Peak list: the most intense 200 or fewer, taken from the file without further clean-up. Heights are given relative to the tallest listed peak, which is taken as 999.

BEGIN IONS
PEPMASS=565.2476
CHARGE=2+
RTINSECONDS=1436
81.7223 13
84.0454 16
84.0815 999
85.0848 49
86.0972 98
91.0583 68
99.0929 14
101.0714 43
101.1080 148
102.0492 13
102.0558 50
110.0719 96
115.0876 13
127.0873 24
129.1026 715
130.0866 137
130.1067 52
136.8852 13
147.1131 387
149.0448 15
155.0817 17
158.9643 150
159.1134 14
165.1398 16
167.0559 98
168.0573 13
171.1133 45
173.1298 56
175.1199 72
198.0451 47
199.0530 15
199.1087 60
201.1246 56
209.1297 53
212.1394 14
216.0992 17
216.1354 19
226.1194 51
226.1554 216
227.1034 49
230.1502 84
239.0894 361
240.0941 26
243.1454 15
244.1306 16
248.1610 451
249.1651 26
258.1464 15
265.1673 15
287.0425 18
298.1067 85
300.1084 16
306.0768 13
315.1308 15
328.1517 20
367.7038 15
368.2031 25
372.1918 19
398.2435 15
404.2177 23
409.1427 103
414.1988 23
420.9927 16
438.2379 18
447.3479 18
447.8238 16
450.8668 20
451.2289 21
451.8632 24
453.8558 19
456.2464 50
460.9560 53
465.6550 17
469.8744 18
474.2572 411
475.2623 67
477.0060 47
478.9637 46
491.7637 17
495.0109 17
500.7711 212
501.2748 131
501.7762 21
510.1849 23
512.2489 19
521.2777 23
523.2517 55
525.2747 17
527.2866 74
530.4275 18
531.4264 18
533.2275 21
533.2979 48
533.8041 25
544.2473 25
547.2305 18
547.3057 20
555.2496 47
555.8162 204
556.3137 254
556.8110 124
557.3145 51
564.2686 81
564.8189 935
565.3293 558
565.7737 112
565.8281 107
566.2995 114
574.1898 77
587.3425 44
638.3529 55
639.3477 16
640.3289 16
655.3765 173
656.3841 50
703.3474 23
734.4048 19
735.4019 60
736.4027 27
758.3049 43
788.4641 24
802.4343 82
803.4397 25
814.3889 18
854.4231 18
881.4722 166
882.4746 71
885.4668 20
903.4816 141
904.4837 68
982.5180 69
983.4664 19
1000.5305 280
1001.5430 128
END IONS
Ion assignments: 147.1131 y1 +K | 298.1067 y2 +C[+47.9847] | 574.1898 y4 +M[+15.9949]E | 758.3049 y6 +AL | 243.1454 b2 +KN | 372.1918 b3 +E | 556.3137 b5 +AL | 703.3474 b6 +M[+15.9949] | 129.1026 y1-H2O | 130.0866 y1-NH3 | 409.1427 y3-H2O | 510.1849 y4-CH4SO | 226.1194 b2-NH3 | 639.3477 b6-CH4SO | 814.3889 b7-H2O | 101.1080 a1 | 84.0454 E-H2O immonium | 84.0815 K-NH3 immonium | 86.0972 L/I immonium | 102.0558 E immonium | 85.0848 K-NH3 immonium M+1 | 130.1067 y1-H2O M+1 | 557.3145 b5 M+1
Ranking:
#1 KNEALM[+15.9949]EC[+47.9847]K	90%
Precursor mass error: +1.4 ppm; Protein: PHD finger protein 3 (PHF3, Q92576); Residues: 269-277; Protein's organism: Homo sapiens; Measured neutral mass: 1128.481 Da; Order not fixed by the main ion series: K1-N2, A4-L5

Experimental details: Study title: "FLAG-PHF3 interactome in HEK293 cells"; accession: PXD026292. The origin of the sample is Homo sapiens. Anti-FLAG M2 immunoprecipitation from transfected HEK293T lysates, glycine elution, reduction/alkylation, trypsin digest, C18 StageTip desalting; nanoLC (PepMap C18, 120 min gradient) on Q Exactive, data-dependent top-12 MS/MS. Peptides were generated by digestion with trypsin. Note that the data were acquired on Q Exactive with HCD fragmentation.